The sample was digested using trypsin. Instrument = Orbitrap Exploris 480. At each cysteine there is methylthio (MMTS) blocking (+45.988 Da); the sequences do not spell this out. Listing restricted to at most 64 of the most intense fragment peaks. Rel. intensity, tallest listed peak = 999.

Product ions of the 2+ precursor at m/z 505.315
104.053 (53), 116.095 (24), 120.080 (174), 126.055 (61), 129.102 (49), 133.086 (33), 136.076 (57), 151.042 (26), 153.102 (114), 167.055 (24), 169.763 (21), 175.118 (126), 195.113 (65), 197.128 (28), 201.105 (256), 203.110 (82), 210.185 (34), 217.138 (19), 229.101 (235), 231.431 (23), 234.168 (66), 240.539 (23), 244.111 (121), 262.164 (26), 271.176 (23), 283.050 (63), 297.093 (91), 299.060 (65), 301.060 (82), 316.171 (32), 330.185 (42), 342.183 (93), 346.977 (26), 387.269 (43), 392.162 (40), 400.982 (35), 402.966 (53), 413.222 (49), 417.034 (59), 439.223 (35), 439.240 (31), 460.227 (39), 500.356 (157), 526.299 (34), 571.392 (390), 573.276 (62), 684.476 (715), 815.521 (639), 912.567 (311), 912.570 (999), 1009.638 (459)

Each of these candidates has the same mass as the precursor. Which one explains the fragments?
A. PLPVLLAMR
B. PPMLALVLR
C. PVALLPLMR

B (PPMLALVLR). Matching the b and y ions to the spectrum gives 2 for A, 9 for B and 3 for C.

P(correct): 99%
Annotation: imm M = 104.053 | y1 = 175.118 | b2 = 195.113 | PM-CO internal = 201.105 | PM internal = 229.101 | y2-NH3 = 271.176 | MLA internal = 316.171 | PML internal = 342.183 | y3 = 387.269 | PMLA internal = 413.222 | b4 = 439.240 | y4 = 500.356 | y5 = 571.392 | y6 = 684.476 | y7 = 815.521 | y8 = 912.570